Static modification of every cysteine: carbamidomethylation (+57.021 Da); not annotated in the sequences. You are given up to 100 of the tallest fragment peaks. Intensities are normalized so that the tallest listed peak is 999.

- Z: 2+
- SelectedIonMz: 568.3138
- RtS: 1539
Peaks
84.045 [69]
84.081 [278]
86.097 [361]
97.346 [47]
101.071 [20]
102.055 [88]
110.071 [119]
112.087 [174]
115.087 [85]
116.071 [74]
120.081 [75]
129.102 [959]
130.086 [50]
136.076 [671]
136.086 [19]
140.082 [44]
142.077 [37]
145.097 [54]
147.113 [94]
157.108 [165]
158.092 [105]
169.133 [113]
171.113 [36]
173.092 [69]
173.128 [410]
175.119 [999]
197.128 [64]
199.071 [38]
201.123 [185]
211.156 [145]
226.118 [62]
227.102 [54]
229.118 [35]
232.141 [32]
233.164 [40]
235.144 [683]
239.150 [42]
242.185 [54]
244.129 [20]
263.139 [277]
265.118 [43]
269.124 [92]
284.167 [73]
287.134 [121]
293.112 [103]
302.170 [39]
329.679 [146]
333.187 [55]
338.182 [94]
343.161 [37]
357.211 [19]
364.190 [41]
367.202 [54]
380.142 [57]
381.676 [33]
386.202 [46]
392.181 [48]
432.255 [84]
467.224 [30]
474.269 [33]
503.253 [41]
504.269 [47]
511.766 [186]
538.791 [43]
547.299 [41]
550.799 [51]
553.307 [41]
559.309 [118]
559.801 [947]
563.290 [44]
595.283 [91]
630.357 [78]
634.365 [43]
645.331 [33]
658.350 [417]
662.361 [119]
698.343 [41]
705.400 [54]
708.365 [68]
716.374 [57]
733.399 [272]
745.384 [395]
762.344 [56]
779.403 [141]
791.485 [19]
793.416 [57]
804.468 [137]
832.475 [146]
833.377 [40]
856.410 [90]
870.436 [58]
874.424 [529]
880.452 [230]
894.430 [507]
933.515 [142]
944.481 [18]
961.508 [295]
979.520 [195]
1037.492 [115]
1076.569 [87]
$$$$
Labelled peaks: 175.119 is y1; 559.801 is precursor-NH3++; 136.076 is immonium Y; 961.508 is b9; 733.399 is b7; 880.452 is y8; 979.520 is y9; 112.087 is immonium R-NH3; 157.108 is y1-H2O; 933.515 is a9; 287.134 is y2-NH3; 662.361 is b6; 559.309 is precursor-H2O++; 158.092 is y1-NH3; 102.055 is immonium E; 630.357 is y6; 84.045 is immonium E-H2O; 793.416 is y7; 716.374 is b7-NH3; 705.400 is a7; 367.202 is b7++; 386.202 is y3-NH3; 563.290 is b5; 634.365 is a6; 239.150 is b2-NH3; 474.269 is y4; 645.331 is b6-NH3; 944.481 is b9-NH3
Hits:
1. RVSYGVAVER | 99%
Modified residues: none
Formula: C49H82N16O15
Precursor mass error: -1.3 ppm
Bond coverage: 8 of 9
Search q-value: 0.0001
Order not shown by the fragments: V8-E9
Probably co-isolated: VYESPEVTGR [z=2] - 232.141 is y2; 263.139 is b2; 333.187 is y3; 392.181 is b3; 432.255 is y4; 658.350 is y6; 745.384 is y7; 874.424 is y8; 1037.492 is y9

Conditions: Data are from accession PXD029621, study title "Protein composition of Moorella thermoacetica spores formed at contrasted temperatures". Source species: Moorella thermoacetica ATCC 39073. Spores lysed by bead beating, proteins given a short SDS-PAGE migration and in-gel trypsin digestion; nanoLC C18 75-min gradient on a Q Exactive Plus, data-dependent HCD, label-free spectral counting. Experimental condition: strain: ATCC 39073; material: spores; treatment: sporulation at 55 °C; medium: meat liver agar; extract: total spore protein extract. Cleavage enzyme: trypsin. For these measurements the instrument was Exactive Plus and fragmentation was done by HCD.